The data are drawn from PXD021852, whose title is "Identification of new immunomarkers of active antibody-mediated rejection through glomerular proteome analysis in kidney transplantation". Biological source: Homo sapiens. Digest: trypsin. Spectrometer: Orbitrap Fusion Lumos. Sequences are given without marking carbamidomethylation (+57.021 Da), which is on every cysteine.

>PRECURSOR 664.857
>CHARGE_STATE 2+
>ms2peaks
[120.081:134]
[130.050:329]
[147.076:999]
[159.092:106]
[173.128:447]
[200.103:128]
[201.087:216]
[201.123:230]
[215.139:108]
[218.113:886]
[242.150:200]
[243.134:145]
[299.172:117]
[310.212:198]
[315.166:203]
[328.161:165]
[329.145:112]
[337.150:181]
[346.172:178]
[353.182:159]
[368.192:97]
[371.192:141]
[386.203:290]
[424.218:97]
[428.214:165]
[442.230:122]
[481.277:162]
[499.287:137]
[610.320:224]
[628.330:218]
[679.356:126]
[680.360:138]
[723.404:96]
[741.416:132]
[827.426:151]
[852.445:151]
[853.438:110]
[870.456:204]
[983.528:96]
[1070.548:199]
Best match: TVNALEIELQAQ, probability 99%
Modifications: none
Elemental formula: C57H97N15O21
Calculated monoisotopic mass: 1327.6983 Da
Observed mass: 1327.699 Da
Specificity: one end was not made by the enzyme
Order not fixed by the main ion series: T1-V2
Peak identities: {"y1": 147.076, "y2": 218.113, "a2": 173.128, "y1-NH3": 130.050, "b4": 386.203, "b2": 201.123, "b6-H2O": 610.320, "b6": 628.330, "y2-NH3": 201.087, "b8": 870.456, "b3": 315.166, "int(LQ)": 242.150, "y3": 346.172, "y3-H2O": 328.161, "int(NALE)": 428.214, "b5-H2O": 481.277, "int(ELQ-H2O)": 353.182, "b8-H2O": 852.445, "int(LE)": 243.134, "int(ELQ)": 371.192, "b5": 499.287, "b7": 741.416, "y2-H2O": 200.103, "y4-NH3": 442.230, "int(NAL)": 299.172, "y3-NH3": 329.145, "b8-NH3": 853.438, "int(LE-CO)": 215.139, "b4-H2O": 368.192, "b7-H2O": 723.404}